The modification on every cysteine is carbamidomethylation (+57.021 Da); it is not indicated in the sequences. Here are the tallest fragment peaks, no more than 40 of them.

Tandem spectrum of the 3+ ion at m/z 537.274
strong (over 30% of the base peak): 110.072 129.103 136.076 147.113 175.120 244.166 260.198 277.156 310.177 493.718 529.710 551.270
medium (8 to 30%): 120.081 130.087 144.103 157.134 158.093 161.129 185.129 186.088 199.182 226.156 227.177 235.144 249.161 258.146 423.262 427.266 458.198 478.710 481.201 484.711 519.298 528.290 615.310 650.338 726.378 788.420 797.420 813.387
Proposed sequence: KGQLPDSAYVSSTEK (highly likely)
Modifications: none
Calculated mass: 1608.7995 Da
Matched intensity: 37%
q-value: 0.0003
Protein: Mitochondrial import inner membrane translocase subunit tim50 (tim50, Q874C1)
Protein positions: 152-166
Assignments:
- 129.103: y1-H2O
- 130.087: y1-NH3
- 136.076: imm(Y)
- 147.113: y1
- 258.146: y2-H2O
- 427.266: b4
- 551.270: y5
- 650.338: y6
- 726.378: b7
- 797.420: b8
- 813.387: y7

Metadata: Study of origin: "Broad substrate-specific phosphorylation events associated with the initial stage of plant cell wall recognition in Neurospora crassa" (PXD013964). Sample source (organism): Neurospora crassa. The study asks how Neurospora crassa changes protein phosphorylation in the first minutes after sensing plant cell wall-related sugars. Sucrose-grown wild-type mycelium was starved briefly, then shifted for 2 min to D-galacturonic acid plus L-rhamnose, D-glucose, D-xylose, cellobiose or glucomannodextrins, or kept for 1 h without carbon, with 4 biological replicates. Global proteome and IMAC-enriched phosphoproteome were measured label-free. Sample details: strain: FGSC 2489; genotype: wild type; medium: Vogel's salts, pre-grown on 2% sucrose; treatment: cellobiose; dose: 0.5%; time: 2 minute. The sample was digested using trypsin. Instrument used: Q Exactive.